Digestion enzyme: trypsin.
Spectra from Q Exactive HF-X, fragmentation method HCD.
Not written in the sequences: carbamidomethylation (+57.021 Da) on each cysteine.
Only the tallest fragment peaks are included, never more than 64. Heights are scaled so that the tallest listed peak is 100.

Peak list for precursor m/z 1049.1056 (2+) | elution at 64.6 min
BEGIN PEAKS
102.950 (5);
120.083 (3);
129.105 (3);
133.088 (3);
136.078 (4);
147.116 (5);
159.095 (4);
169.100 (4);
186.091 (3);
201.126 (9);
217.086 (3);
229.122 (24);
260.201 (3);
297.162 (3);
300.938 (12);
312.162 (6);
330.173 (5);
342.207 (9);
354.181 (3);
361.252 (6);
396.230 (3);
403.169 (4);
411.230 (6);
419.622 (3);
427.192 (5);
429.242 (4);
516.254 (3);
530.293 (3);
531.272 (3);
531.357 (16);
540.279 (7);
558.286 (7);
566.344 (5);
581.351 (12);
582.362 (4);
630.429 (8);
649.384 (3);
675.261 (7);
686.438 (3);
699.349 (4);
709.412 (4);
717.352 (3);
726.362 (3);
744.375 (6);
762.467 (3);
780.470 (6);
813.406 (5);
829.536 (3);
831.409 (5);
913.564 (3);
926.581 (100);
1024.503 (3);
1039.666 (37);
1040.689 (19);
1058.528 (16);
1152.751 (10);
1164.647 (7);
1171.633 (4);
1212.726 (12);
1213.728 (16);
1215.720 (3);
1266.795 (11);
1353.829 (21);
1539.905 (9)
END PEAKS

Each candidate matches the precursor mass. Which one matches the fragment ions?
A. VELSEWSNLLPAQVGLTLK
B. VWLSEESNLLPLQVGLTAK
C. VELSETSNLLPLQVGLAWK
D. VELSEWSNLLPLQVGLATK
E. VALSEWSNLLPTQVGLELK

The answer is VELSEWSNLLPAQVGLTLK, option A. The number of matched b and y ions is 16 for A, 7 for B, 6 for C, 12 for D and 2 for E.

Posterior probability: 90%
Assignments:
m/z 129.11: y1-H2O+
m/z 147.12: y1+
m/z 159.10: immonium W
m/z 169.10: int. PA
m/z 201.13: a2+
m/z 217.09: int. SE
m/z 229.12: b2+
m/z 260.20: y2+
m/z 297.16: int. PAQ
m/z 312.16: int. ELS-H2O
m/z 330.17: int. ELS
m/z 342.21: b3+
m/z 361.25: y3+
m/z 396.23: int. PAQV
m/z 403.17: int. SEW
m/z 411.23: b4-H2O+
m/z 429.24: b4+
m/z 516.25: int. LSEW
m/z 530.29: a5+
m/z 531.36: y5+
m/z 540.28: b5-H2O+
m/z 558.29: b5+
m/z 630.43: y6+
m/z 726.36: b6-H2O+
m/z 926.58: y9+
m/z 1039.67: y10+
m/z 1058.53: b9+
m/z 1152.75: y11+
m/z 1266.80: y12+
m/z 1353.83: y13+
m/z 1539.91: y14+